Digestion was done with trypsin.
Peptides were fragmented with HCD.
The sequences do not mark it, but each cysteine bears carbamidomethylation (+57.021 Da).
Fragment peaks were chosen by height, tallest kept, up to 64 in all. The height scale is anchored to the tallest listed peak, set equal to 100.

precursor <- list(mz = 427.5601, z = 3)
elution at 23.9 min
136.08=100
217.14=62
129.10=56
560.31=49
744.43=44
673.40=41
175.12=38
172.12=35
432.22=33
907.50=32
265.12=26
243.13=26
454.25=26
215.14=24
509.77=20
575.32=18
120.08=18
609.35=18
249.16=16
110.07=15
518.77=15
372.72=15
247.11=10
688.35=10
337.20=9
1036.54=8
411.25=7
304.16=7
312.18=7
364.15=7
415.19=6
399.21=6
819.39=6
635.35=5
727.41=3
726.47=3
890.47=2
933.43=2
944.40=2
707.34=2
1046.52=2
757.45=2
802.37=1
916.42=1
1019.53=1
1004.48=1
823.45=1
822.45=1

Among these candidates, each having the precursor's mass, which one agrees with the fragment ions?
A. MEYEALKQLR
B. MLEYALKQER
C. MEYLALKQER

B, peptide MLEYALKQER.

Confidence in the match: very high
Peak assignments: 175.12 [y1 +R]; 304.16 [y2 +E]; 432.22 [y3 +Q]; 560.31 [y4 +K]; 673.40 [y5 +L]; 337.20 [y5++]; 744.43 [y6 +A]; 372.72 [y6++]; 907.50 [y7 +Y]; 454.25 [y7++]; 1036.54 [y8 +E]; 518.77 [y8++]; 575.32 [y9++ +L]; 415.19 [y3-NH3]; 727.41 [y6-NH3]; 890.47 [y7-NH3]; 509.77 [y8-H2O++]; 217.14 [a2]; 215.14 [internal LE-CO]; 243.13 [internal LE]; 364.15 [internal EYA]; 136.08 [imm(Y)]